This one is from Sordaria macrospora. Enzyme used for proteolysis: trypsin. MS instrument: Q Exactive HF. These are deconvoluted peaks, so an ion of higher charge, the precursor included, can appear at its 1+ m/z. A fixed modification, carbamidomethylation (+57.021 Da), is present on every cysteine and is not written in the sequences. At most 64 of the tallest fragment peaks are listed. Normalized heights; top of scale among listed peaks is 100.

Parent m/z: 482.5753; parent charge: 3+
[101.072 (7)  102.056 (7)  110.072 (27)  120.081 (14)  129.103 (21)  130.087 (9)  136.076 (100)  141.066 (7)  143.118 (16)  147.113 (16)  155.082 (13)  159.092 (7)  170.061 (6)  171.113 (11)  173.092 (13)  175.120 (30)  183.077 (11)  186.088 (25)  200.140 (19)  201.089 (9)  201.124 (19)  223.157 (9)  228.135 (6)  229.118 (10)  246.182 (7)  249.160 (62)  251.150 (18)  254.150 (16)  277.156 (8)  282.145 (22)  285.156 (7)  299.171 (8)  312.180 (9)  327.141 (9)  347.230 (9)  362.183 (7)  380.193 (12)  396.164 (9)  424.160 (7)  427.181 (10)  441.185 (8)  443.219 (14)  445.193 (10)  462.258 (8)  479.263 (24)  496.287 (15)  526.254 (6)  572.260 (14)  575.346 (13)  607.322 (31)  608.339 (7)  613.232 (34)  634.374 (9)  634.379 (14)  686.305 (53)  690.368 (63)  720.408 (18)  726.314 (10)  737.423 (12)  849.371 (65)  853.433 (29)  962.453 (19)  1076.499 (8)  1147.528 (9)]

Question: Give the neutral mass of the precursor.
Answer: Take the m/z, subtract 1.00728, multiply what remains by 3, and you get 1444.704 Da.

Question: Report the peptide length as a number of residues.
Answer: 13 residues long.

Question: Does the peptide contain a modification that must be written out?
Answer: No modification to report.

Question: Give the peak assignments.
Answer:
Q immonium 101.072
E immonium 102.056
H immonium 110.072
a2 223.157
b2 251.150
y3 327.141
b3-H2O 362.183
b3 380.193
y4-NH3 424.160
y4 441.185
b4 479.263
b5 607.322
y6 613.232
b6 720.408
y7 726.314

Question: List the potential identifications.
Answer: HIEVQLLGDNHGN 0.99

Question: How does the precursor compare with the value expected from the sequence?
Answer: The expected m/z is 482.5759, making the error -1.3 ppm.

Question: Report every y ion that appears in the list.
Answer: y3, y4, y6 and y7.

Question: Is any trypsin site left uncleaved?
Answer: Zero missed sites.